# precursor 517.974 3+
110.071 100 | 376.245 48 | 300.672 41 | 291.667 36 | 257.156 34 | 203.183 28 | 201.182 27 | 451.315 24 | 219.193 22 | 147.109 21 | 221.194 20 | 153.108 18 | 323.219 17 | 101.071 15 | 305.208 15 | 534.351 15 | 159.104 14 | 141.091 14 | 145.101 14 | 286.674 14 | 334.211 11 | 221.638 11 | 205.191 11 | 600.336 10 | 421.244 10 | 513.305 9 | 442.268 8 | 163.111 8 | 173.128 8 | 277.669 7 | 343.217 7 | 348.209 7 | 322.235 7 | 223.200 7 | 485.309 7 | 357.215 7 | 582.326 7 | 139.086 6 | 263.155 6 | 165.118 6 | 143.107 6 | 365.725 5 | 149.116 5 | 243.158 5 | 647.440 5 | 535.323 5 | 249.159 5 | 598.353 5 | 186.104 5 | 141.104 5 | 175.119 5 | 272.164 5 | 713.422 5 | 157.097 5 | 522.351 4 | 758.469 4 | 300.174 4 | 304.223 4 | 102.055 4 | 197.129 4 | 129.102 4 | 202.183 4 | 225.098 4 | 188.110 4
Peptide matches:
- [iTRAQ8plex]-AHSIQIM[Oxidation]K[iTRAQ8plex] (0.99)
Theoretical neutral mass: 1550.9064 Da
Backbone bonds with an ion: 7 of 7
Neutral mass: 1550.900 Da
Residues whose order the peaks leave open: none
Matched peaks: 110.071 [immonium H]; 376.245 [b1]; 300.672 [b3++]; 291.667 [b3-H2O++]; 257.156 [b2++]; 451.315 [y1]; 101.071 [immonium Q]; 305.208 [whole tag]; 534.351 [y2-CH4SO]; 600.336 [b3]; 421.244 [b5++]; 513.305 [b2]; 348.209 [b4-H2O++]; 485.309 [a2]; 357.215 [b4++]; 582.326 [b3-H2O]; 598.353 [y2]; 713.422 [b4]; 225.098 [internal HS]

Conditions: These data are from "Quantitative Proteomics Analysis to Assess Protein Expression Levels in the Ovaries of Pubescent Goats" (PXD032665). organism=Capra hircus. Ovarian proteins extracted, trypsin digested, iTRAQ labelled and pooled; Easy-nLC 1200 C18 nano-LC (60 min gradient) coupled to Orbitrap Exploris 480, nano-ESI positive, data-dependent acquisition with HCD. Protease for the digest: trypsin.